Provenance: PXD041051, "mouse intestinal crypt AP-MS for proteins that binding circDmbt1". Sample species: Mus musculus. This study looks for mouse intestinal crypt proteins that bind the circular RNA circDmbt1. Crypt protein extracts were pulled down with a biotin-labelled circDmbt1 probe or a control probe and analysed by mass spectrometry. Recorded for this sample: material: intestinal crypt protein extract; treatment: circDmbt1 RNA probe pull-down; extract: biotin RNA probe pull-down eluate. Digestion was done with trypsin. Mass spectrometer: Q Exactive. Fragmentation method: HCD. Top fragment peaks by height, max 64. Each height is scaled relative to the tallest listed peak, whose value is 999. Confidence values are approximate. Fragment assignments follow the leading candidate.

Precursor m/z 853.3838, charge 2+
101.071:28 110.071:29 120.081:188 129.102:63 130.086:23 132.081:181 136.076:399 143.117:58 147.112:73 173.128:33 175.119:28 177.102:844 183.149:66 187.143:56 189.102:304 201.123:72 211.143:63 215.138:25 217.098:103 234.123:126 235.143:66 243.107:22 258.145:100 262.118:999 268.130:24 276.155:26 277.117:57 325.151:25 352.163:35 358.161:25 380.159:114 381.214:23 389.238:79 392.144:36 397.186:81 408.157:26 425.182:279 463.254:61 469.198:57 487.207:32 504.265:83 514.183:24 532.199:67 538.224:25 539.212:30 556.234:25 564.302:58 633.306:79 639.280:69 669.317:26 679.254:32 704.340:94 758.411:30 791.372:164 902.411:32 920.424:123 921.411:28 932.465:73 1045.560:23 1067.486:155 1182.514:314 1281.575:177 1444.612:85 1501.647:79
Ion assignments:
ion	m/z
y1 +K	147.112
y2 +E	276.155
y3 +L	389.238
y4 +D	504.265
y5 +E	633.306
y6 +A	704.340
y7 +S	791.372
y8 +E	920.424
y9 +F	1067.486
y10 +D	1182.514
y11 +V	1281.575
b2 +[Carbamidomethyl]-FG	262.118
b3 +Y	425.182
b5 +VD	639.280
y1-H2O	129.102
y1-NH3	130.086
y2-H2O	258.145
y8-H2O	902.411
a1	177.102
a2	234.123
a3	397.186
int(FE)	277.117
int(EDL)	358.161
int(DFE)	392.144
F immonium	120.081
Y immonium	136.076
Plausible peptides: {"[Carbamidomethyl]-FGYVDFESAEDLEK": "leaning"}
Measured neutral mass: 1704.753 Da